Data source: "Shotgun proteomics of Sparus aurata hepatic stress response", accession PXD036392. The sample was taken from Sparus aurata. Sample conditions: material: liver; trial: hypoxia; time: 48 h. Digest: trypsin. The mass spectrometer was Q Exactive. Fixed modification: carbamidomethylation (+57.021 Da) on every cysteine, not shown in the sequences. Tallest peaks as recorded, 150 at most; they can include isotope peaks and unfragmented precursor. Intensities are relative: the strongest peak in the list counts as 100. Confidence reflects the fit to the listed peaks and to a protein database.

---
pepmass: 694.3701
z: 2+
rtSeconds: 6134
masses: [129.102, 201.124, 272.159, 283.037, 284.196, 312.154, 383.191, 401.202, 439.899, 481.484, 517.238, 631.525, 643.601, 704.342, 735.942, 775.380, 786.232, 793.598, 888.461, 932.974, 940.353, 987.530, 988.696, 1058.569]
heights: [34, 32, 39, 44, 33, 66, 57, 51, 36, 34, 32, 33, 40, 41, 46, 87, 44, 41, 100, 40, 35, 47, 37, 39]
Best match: ESLAVLAEEGLEK, probability 0.90
PTMs: none
Chemical formula: C60H102N14O23
Taxon: Sparus aurata
Measured neutral mass: 1386.726 Da
Fragment ions:
- 129.10: y1-H2O
- 201.12: internal SL
- 272.16: internal SLA
- 284.20: internal LAV
- 312.15: b3-H2O
- 383.19: b4-H2O
- 401.20: b4
- 704.34: y6
- 775.38: y7
- 888.46: y8
- 987.53: y9
- 1058.57: y10